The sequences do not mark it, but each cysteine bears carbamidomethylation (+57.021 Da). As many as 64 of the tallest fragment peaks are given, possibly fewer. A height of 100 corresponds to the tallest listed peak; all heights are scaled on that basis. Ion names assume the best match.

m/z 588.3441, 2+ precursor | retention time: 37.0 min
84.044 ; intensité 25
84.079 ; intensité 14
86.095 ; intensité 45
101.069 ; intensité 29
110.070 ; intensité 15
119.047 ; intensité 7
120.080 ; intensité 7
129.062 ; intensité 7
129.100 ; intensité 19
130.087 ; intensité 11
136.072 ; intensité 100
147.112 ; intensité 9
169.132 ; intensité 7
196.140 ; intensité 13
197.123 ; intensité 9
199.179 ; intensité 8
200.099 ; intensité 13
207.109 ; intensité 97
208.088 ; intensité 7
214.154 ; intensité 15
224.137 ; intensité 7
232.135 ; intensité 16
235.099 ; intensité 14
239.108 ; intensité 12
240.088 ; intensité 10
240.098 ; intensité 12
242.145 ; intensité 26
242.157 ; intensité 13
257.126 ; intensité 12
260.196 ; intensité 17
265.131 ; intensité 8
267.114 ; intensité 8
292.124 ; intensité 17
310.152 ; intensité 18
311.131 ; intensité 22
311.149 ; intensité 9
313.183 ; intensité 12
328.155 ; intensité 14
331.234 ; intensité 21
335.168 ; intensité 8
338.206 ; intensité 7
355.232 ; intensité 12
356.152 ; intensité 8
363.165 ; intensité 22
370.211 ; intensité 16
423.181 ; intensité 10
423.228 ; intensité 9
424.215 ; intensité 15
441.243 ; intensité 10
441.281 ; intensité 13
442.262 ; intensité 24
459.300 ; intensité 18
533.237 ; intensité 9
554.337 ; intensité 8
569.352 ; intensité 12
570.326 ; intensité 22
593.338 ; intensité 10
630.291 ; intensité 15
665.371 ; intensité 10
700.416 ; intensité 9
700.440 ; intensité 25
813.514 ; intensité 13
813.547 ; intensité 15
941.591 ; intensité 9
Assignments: 147.112 -> y1, 260.196 -> y2, 331.234 -> y3, 700.440 -> y6, 813.514 -> y7, 941.591 -> y8, 363.165 -> b3, 129.100 -> y1-H2O, 130.087 -> y1-NH3, 441.281 -> y4-H2O, 442.262 -> y4-NH3, 570.326 -> y5-NH3, 207.109 -> a2, 335.168 -> a3, 313.183 -> int QAL, 328.155 -> int QQA, 355.232 -> int QII, 370.211 -> int IQQ, 441.243 -> int IQQA, 84.044 -> imm(Q-NH3), 84.079 -> imm(K-NH3), 86.095 -> imm(L/I), 101.069 -> imm(Q)
What it could be:
1) AYQIIQQALK 0.99
Formula: C54H90N14O15
Mass error: +2.2 ppm
Intensity explained: 46%
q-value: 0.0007
Precursor neutral mass: 1174.674 Da

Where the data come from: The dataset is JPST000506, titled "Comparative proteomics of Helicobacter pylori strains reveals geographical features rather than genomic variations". Proteolytic enzyme: trypsin.